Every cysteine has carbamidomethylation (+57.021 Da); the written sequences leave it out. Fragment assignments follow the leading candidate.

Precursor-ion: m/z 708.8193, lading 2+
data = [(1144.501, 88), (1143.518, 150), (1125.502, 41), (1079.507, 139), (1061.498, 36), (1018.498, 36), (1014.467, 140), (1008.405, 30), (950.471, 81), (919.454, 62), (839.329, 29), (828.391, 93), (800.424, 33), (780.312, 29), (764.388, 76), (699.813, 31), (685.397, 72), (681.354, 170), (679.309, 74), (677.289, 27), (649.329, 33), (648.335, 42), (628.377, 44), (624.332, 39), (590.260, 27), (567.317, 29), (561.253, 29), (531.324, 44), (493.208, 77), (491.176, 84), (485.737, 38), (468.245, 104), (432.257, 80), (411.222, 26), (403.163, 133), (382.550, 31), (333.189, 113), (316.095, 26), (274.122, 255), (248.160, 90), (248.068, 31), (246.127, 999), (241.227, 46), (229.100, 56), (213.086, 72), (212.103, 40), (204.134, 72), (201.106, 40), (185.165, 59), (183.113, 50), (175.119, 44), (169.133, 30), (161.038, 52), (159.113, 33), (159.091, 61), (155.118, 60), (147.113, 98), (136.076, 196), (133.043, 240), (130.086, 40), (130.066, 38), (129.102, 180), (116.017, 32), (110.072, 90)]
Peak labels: y1 147.11, y2 248.16, y3 411.22, y4 468.25, y5 567.32, y6 624.33, y7 681.35, y8 828.39, y9 1014.47, y10 1143.52, b2 274.12, b3 403.16, y1-H2O 129.10, y1-NH3 130.09, y8-CH4SO 764.39, y9-CH4SO 950.47, y10-CH4SO 1079.51, y10-H2O 1125.50, a1 133.04, a2 246.13, parent-H2O++ 699.81, immonium Y 136.08, immonium W 159.09
Best hit: CIEWM(ox)GGVGYTK (confidence 99%)
Calculated monoisotopic mass: 1415.6214 Da; Precursor mass error: +1.9 ppm; Intensity explained: 63%; Backbone bonds with an ion: 10 of 11; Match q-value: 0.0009; Protein's organism: Homo sapiens; Order not fixed by the main ion series: C1-I2

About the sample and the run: The biological source of the sample is Homo sapiens. Conditions of this sample: material: cell line lysate, R-catcher-enriched proteins; treatment: R-catcher pull-down (N-terminal arginylation binder); extract: whole-protein tryptic digest, high-pH RPLC fractionated; fraction: high-pH fraction 10. Protein cleavage by trypsin. Peptides were fragmented with HCD and the spectra were recorded on Q Exactive.